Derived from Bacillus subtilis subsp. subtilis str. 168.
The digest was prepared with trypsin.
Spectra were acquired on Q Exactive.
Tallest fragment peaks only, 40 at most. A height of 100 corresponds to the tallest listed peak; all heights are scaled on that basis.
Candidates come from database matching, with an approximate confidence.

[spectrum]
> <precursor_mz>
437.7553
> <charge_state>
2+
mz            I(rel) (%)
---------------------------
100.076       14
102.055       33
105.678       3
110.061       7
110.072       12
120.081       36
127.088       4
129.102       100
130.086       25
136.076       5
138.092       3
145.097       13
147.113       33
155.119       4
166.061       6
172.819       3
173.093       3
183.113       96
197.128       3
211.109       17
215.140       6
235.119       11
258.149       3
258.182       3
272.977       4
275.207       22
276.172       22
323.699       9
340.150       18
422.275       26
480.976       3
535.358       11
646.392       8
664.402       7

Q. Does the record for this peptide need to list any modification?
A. Yes. On the peptide: cyclisation to pyroglutamate on the N-terminus.

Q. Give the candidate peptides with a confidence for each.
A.
1) [-17.0265]-QVELFKK - 0.99

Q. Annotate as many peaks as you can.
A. 102.055 immonium E, 120.081 immonium F, 129.102 y1-H2O, 130.086 y1-NH3, 147.113 y1, 183.113 a2, 211.109 b2, 258.182 y2-NH3, 275.207 y2, 276.172 int. FK, 323.699 y5-H2O++, 340.150 b3, 422.275 y3, 535.358 y4, 646.392 y5-H2O, 664.402 y5

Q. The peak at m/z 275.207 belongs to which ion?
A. The peak at m/z 275.207 is y2: the last 2 residues (KK), charge 1+.